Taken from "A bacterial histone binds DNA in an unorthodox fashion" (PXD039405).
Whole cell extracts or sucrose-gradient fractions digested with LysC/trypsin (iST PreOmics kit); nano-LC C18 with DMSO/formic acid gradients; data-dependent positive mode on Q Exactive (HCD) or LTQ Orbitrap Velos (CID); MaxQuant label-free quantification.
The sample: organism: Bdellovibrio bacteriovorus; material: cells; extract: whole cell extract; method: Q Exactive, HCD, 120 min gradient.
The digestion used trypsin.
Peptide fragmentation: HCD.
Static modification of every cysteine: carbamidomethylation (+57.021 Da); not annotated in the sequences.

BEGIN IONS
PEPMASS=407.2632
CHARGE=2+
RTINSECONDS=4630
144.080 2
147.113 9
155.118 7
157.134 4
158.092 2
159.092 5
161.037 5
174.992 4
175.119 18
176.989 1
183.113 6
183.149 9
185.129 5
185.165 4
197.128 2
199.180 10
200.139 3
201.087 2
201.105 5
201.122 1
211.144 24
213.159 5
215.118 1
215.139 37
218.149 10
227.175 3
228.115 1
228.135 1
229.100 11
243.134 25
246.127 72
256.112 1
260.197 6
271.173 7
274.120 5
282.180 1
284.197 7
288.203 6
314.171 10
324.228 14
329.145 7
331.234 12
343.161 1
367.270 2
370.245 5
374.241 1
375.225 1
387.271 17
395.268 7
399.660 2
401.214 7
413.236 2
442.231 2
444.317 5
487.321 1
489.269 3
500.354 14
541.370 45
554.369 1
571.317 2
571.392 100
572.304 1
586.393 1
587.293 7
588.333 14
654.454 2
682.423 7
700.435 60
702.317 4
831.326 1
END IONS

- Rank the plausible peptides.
  - IEAIVIR [0.99]

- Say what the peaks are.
  157.134 is internal AI-CO, 158.092 is y(1)-NH3+, 175.119 is y(1)+, 185.129 is internal AI, 185.165 is internal IV-CO, 201.087 is internal EA, 213.159 is internal IV, 215.139 is a(2)+, 243.134 is b(2)+, 271.173 is y(2)-NH3+, 284.197 is internal AIV, 288.203 is y(2)+, 314.171 is b(3)+, 370.245 is y(3)-NH3+, 387.271 is y(3)+, 413.236 is internal EAIV, 500.354 is y(4)+, 554.369 is y(5)-NH3+, 571.392 is y(5)+, 682.423 is y(6)-H2O+, 700.435 is y(6)+